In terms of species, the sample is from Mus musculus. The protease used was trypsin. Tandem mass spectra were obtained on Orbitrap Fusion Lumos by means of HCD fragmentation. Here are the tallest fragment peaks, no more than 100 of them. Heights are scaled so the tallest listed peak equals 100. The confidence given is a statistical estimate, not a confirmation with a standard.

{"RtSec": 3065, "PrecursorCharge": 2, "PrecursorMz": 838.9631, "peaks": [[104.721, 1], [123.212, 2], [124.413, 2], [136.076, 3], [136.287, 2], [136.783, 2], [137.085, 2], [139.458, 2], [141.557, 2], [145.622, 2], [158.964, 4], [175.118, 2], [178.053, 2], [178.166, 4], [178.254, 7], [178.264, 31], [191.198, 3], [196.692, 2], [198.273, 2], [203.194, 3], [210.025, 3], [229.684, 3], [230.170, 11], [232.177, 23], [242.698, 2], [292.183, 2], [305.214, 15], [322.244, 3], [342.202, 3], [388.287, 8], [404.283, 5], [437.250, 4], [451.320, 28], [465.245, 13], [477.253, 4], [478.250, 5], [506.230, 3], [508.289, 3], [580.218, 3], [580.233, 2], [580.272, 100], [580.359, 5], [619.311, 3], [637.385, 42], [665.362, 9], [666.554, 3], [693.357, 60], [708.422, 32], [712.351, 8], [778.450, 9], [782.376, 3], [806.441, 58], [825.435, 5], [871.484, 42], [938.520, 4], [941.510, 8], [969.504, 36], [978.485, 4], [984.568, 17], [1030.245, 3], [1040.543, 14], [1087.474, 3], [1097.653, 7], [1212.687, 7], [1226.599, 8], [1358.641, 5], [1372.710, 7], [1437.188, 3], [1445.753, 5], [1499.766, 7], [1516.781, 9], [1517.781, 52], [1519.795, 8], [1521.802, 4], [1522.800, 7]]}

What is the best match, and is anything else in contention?
(tmtpro)-C(cam)DIIYAGEK(tmtpro)
Posterior probability: 0.99

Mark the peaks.
y1 451.32 | y2 580.36 | y3 637.39 | y4 708.42 | y5 871.48 | y6 984.57 | y7 1097.65 | y8 1212.69 | b1 465.25 | b2 580.27 | b3 693.36 | b4 806.44 | b5 969.50 | b6 1040.54 | b8 1226.60 | a1 437.25 | a3 665.36 | a4 778.45 | a5 941.51 | internal DII 342.20 | immonium Y 136.08 | tag ion 305.21

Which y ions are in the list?
y1, y2, y3, y4, y5, y6, y7 and y8.

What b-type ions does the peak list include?
b1, b2, b3, b4, b5, b6 and b8.